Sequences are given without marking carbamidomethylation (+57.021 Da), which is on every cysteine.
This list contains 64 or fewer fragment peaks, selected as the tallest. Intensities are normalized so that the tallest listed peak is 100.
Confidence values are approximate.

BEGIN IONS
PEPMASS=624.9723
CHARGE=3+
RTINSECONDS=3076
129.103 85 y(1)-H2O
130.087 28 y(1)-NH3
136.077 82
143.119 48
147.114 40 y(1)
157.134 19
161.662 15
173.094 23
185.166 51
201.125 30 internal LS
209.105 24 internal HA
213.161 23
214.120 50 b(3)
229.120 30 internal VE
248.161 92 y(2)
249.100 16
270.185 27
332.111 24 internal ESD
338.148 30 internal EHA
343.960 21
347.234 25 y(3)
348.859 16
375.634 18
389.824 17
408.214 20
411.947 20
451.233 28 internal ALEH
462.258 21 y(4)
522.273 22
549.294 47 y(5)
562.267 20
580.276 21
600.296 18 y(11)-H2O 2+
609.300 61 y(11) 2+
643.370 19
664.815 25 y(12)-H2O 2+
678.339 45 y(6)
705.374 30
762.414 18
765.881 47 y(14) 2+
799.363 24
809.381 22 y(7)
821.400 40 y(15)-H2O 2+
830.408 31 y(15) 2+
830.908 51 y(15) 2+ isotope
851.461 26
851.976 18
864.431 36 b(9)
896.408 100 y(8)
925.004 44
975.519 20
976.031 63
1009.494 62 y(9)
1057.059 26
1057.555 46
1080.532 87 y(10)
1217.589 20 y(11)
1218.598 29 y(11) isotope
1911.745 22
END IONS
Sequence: GGVEALEHALSMESDVTK
Confidence: almost certain, 99%
PTMs: none; Precursor mass error: +0.8 ppm; Share of listed intensity explained: 59%; Backbone bonds with an ion: 13 of 17; Protein match: Ferritin heavy chain (Fer1HCH, A0A7E5WTY7); Residues the ladder does not order: G1-V3, A5-E7

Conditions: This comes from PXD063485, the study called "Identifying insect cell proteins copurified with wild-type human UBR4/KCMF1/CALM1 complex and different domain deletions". The sample analysed here came from Trichoplusia ni. Sample details: strain: High Five cells; material: purified recombinant human UBR4/KCMF1/CALM1 complex with copurified insect proteins; extract: HisTrap affinity and size-exclusion purification. Proteolytic enzyme: trypsin. MS/MS on Orbitrap Exploris 480, fragmentation by HCD.